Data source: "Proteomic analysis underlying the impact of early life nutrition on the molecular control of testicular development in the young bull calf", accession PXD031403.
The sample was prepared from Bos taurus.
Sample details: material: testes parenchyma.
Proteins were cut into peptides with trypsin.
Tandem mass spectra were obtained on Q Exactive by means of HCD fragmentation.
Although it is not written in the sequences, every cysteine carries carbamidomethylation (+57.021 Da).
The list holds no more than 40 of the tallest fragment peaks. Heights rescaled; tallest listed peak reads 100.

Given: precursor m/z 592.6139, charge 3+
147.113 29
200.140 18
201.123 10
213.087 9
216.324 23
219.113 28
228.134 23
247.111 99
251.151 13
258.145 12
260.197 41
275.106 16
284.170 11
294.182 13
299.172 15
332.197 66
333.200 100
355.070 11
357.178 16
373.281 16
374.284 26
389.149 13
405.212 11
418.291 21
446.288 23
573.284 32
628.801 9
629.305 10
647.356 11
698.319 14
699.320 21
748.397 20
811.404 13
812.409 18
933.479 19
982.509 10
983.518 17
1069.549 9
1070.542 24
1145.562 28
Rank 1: CIN(deam)LEPDNATTYVHK (prob. 65%)
What each peak is: {"y1": 147.113, "y2": 284.170, "y5": 647.356, "y6": 748.397, "y8": 933.479, "y10": 1145.562, "y10++": 573.284, "b3": 389.149, "y11-H2O++": 628.801, "y11-H2O++ isotope": 629.305}